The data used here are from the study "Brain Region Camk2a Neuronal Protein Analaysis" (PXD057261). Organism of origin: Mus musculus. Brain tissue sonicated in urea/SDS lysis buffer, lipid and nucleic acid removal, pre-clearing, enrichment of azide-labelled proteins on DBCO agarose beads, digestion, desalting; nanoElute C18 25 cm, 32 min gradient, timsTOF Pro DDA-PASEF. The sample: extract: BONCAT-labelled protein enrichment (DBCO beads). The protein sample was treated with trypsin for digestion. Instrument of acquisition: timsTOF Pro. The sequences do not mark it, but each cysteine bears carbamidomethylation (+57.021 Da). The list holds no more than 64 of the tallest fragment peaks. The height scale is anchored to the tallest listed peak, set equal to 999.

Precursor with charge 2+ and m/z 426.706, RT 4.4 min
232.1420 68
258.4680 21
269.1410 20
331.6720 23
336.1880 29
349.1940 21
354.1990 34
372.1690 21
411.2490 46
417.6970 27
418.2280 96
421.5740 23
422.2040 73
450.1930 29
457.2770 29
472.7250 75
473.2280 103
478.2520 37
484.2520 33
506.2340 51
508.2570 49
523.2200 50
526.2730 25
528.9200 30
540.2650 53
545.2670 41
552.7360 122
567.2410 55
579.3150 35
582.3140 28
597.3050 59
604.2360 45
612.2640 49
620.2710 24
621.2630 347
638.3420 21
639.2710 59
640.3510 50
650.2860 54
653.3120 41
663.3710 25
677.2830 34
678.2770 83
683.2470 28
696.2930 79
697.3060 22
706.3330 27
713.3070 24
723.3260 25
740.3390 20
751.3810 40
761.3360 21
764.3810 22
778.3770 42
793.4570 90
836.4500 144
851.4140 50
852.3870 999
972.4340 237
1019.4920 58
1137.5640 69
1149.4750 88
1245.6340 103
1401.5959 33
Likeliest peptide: GREYDGR 90%
Modifications: none
Chemical formula: C34H53N13O13
Bonds covered: 4 of 6
Protein: Solute carrier family 12 member 5 (Slc12a5, Q91V14)
Organism: Mus musculus
Labelled peaks: 232.1420 y2 | 417.6970 p-H2O²⁺ | 506.2340 b4 | 604.2360 b5-NH3 | 621.2630 b5 | 639.2710 y5 | 650.2860 a6 | 678.2770 b6 | 852.3870 p